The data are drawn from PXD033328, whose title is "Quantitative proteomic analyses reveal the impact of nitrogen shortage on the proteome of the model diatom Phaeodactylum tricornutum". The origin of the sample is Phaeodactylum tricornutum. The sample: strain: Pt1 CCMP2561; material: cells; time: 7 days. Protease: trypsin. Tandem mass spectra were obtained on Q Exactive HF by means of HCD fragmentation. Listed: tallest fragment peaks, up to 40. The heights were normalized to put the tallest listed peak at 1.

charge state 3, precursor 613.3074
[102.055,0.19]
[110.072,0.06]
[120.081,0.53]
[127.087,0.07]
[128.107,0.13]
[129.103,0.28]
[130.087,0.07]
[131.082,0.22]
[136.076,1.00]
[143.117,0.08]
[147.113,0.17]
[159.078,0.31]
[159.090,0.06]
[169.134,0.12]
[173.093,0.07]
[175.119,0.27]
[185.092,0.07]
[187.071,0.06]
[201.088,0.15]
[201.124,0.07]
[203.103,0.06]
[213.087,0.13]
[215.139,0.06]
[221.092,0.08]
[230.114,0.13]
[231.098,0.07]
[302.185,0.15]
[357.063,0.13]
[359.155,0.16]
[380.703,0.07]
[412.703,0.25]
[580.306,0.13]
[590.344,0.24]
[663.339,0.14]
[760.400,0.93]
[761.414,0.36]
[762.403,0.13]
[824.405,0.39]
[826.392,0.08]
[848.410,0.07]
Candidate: SAAEIATEAAVPM(ox)EYLR, 90%
PTMs: oxidation on M13; Theoretical neutral mass: 1836.8928 Da; Error: +4.1 ppm; Share of listed intensity explained: 53%; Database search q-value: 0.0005; Protein: Cytochrome b-c1 complex subunit Rieske, mitochondrial (PTTT1_LOCUS38781, A0A8J9TBG7); Precursor neutral mass: 1836.900 Da
What each peak is:
imm E: 102.055
a2: 131.082
imm Y: 136.076
b2: 159.078
y1: 175.119
b3: 230.114
b4: 359.155
y6-CH4SO^2: 380.703
y6^2: 412.703
y4: 580.306
y6-CH4SO: 760.400
y6: 824.405
b9-H2O: 826.392